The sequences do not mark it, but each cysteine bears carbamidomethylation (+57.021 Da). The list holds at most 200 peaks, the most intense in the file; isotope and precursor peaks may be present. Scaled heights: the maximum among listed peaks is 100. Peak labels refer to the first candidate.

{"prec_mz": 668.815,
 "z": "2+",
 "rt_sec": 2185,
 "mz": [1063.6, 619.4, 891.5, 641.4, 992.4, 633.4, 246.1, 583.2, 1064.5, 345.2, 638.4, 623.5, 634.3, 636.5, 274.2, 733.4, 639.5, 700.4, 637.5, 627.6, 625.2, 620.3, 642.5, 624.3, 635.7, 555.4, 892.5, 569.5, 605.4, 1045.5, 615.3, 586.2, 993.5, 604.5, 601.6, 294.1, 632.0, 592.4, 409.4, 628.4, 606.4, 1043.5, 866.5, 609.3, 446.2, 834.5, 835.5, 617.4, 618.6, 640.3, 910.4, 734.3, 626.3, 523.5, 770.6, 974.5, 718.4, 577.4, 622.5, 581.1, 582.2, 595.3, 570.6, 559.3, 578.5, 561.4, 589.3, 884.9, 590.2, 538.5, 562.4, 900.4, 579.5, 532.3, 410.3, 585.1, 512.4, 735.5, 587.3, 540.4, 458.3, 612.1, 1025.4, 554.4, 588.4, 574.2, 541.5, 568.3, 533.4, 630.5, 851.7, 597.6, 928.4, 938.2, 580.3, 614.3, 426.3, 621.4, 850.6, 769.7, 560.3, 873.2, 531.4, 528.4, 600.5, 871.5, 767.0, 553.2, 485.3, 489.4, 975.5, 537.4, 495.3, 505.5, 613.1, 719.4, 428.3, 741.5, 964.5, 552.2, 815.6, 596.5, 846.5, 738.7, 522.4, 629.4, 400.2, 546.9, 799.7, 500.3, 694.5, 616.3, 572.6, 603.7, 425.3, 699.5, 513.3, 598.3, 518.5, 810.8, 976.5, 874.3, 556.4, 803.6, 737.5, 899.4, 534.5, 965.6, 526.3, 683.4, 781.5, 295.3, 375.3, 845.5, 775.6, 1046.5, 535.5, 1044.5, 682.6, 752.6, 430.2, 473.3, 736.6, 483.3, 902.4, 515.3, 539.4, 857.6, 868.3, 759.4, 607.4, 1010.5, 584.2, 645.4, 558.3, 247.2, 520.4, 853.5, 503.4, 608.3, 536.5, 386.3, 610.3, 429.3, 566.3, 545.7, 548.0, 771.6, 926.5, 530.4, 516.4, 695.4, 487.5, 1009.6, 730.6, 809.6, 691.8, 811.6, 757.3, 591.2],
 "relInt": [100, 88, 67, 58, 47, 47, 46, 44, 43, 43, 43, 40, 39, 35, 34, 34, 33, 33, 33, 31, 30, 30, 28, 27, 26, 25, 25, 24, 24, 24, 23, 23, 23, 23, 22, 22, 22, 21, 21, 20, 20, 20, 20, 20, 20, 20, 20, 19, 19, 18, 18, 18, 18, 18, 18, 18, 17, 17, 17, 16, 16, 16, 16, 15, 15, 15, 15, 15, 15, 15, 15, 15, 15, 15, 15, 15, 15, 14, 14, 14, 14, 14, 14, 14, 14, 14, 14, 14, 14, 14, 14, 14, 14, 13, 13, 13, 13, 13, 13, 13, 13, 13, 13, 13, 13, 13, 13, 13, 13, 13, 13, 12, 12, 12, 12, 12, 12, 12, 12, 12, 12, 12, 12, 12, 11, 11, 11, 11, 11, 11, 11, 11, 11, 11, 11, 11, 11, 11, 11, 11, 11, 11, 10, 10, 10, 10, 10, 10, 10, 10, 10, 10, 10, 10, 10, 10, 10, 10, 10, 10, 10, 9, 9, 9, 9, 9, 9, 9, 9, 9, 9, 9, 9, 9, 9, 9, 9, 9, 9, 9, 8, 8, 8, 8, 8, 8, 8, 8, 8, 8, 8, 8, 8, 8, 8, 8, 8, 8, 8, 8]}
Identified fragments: 294.1 = y_2 | 522.4 = y_4 | 619.4 = y_5 | 733.4 = y_6 | 834.5 = y_7 | 891.5 = y_8 | 992.4 = y_9 | 1063.6 = y_10 | 274.2 = b_2 | 345.2 = b_3 | 446.2 = b_4 | 503.4 = b_5 | 718.4 = b_7 | 1043.5 = b_10 | 428.3 = b_4-H2O | 700.4 = b_7-H2O | 246.1 = a_2 | 620.3 = y_5 isotope | 734.3 = y_6 isotope | 892.5 = y_8 isotope | 993.5 = y_9 isotope | 1044.5 = b_10 isotope | 1064.5 = y_10 isotope
Assignment: CIATGTNPIDM[Oxidation]K (prob. 0.99)
Modifications: oxidation on M11
Explained intensity: 23%
Measured neutral mass: 1335.615 Da

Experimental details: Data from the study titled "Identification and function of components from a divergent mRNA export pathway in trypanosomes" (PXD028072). Sampled organism(s): Trypanosoma cruzi Dm28c. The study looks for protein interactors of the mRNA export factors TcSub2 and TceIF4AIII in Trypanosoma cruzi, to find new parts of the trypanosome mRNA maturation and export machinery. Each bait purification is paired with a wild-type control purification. Digested with trypsin. What were the spectra measured on? LTQ Orbitrap XL ETD. MS2 resolution: low (0.5 m/z tolerance).